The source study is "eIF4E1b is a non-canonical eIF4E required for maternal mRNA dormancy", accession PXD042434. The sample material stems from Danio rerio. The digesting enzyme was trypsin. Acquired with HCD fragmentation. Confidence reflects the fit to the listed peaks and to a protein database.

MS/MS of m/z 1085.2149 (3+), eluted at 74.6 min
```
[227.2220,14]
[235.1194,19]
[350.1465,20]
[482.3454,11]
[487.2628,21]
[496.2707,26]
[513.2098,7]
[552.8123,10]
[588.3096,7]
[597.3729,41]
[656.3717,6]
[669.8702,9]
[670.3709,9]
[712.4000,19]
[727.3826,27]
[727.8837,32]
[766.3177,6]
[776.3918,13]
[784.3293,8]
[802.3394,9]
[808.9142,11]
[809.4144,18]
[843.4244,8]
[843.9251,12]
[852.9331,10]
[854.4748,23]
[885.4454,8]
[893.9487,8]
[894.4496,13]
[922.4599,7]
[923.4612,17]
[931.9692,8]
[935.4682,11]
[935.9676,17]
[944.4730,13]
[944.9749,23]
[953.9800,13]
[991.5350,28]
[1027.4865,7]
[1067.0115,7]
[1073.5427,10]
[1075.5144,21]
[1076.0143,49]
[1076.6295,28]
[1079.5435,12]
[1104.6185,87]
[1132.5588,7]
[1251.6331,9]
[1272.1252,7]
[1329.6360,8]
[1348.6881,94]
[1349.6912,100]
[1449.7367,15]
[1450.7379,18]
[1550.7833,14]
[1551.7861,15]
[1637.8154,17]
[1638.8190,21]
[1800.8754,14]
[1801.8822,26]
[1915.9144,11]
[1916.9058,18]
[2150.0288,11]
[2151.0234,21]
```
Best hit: RVILN[+0.9840]DAAHLPHDYSTTPGGTLFSTTPGGTR
Chance of being right: 99%
Competing matches: n/a
Modified residues: deamidation on N5; Elemental formula: C142H221N41O47; Calculated monoisotopic mass: 3252.6164 Da; Error: +2.0 ppm; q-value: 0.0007; From protein: Eukaryotic translation initiation factor 4E-binding protein 1 (eif4ebp1, Q6PFS8); Residues: 18-48; Order taken from the database: R1-L4, P11-H12, G19-L22, S24-T25, P27-R31
Labelled peaks:
```
[227.2220,14] "unassigned"
[235.1194,19] "internal-PH"
[350.1465,20] "internal-PHD"
[482.3454,11] "b4"
[487.2628,21] "y5"
[496.2707,26] "b9²⁺"
[513.2098,7] "internal-PHDY"
[552.8123,10] "b10²⁺"
[588.3096,7] "y6"
[597.3729,41] "b5"
[656.3717,6] "unassigned"
[669.8702,9] "b12²⁺"
[670.3709,9] "b12²⁺ iso1"
[712.4000,19] "b6"
[727.3826,27] "b13²⁺"
[727.8837,32] "b13²⁺ iso1"
[766.3177,6] "unassigned"
[776.3918,13] "y8"
[784.3293,8] "unassigned"
[802.3394,9] "unassigned"
[808.9142,11] "b14²⁺"
[809.4144,18] "b14²⁺ iso1"
[843.4244,8] "b15-H2O²⁺"
[843.9251,12] "b15-NH3²⁺"
[852.9331,10] "unassigned"
[854.4748,23] "b8"
[885.4454,8] "unassigned"
[893.9487,8] "b16-H2O²⁺"
[894.4496,13] "b16-H2O²⁺ iso1"
[922.4599,7] "unassigned"
[923.4612,17] "y9"
[931.9692,8] "unassigned"
[935.4682,11] "unassigned"
[935.9676,17] "unassigned"
[944.4730,13] "b17-H2O²⁺"
[944.9749,23] "b17-H2O²⁺ iso1"
[953.9800,13] "unassigned"
[991.5350,28] "b9"
[1027.4865,7] "unassigned"
[1067.0115,7] "unassigned"
[1073.5427,10] "unassigned"
[1075.5144,21] "y21²⁺"
[1076.0143,49] "y21²⁺ iso1"
[1076.6295,28] "a10"
[1079.5435,12] "precursor-NH3³⁺"
[1104.6185,87] "b10"
[1132.5588,7] "unassigned"
[1251.6331,9] "y13"
[1272.1252,7] "unassigned"
[1329.6360,8] "unassigned"
[1348.6881,94] "y14"
[1349.6912,100] "y14 iso1"
[1449.7367,15] "y15"
[1450.7379,18] "y15 iso1"
[1550.7833,14] "y16"
[1551.7861,15] "y16 iso1"
[1637.8154,17] "y17"
[1638.8190,21] "y17 iso1"
[1800.8754,14] "y18"
[1801.8822,26] "y18 iso1"
[1915.9144,11] "y19"
[1916.9058,18] "y19 iso1"
[2150.0288,11] "y21"
[2151.0234,21] "y21 iso1"
```